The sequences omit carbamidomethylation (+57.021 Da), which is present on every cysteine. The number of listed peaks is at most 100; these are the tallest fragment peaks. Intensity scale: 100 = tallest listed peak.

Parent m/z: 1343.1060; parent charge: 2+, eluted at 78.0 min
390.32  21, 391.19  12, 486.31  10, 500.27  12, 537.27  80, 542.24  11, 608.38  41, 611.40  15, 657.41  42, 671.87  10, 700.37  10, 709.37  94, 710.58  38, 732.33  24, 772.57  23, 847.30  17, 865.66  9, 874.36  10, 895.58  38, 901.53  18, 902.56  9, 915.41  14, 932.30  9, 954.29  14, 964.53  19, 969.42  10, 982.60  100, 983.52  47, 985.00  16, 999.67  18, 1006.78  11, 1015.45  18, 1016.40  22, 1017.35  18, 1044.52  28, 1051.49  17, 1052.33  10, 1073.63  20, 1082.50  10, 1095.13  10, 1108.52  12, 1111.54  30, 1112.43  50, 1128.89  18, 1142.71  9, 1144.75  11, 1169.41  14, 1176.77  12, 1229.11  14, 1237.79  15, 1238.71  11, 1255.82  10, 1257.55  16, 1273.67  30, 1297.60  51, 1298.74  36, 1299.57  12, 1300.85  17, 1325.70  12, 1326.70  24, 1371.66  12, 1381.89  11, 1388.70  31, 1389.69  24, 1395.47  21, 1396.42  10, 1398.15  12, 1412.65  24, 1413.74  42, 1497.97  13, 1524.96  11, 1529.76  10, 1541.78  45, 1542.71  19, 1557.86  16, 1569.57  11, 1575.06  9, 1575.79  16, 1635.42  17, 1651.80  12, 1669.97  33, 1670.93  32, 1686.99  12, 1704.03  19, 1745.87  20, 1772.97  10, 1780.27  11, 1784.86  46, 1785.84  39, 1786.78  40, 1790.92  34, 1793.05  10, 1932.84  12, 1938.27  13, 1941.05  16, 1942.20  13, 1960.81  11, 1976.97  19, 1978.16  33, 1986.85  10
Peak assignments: [(982.60, "y8"), (709.37, "y6"), (537.27, "y4"), (1297.60, "y10"), (983.52, "y8 M+1"), (1784.86, "y14"), (1541.78, "y12"), (657.41, "b6"), (608.38, "y5"), (1785.84, "y14 M+1"), (895.58, "y7"), (1298.74, "y10 M+1"), (1790.92, "b15"), (1669.97, "y13"), (1670.93, "y13 M+1"), (1388.70, "b12"), (1111.54, "y9"), (1273.67, "b11"), (1412.65, "y11"), (1389.69, "b12 M+1"), (1016.40, "b9"), (390.32, "y3"), (964.53, "y8-H2O"), (1542.71, "y12 M+1"), (1976.97, "b16"), (901.53, "b8"), (1651.80, "y13-H2O"), (1371.66, "b12-NH3"), (542.24, "b5"), (1144.75, "b10"), (1772.97, "b15-H2O"), (902.56, "b8 M+1")]
Candidate: LVSIEDPFDQEDWESWTAFNEK, very high, 99%
Chemical formula: C122H169N27O42 | Theoretical neutral mass: 2684.1918 Da | Explained intensity: 50% | Measured neutral mass: 2684.197 Da | Peptide ends: one end was not made by the enzyme | Stretches of unproven order: L1-E5, P7-F8, N20-K22

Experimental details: Organism of origin: Cutibacterium granulosum DSM 20700. Digestion was done with trypsin. For these measurements the instrument was Orbitrap Fusion Lumos and fragmentation was done by CID. Fragments were measured at unit resolution, so match them within 0.5 m/z.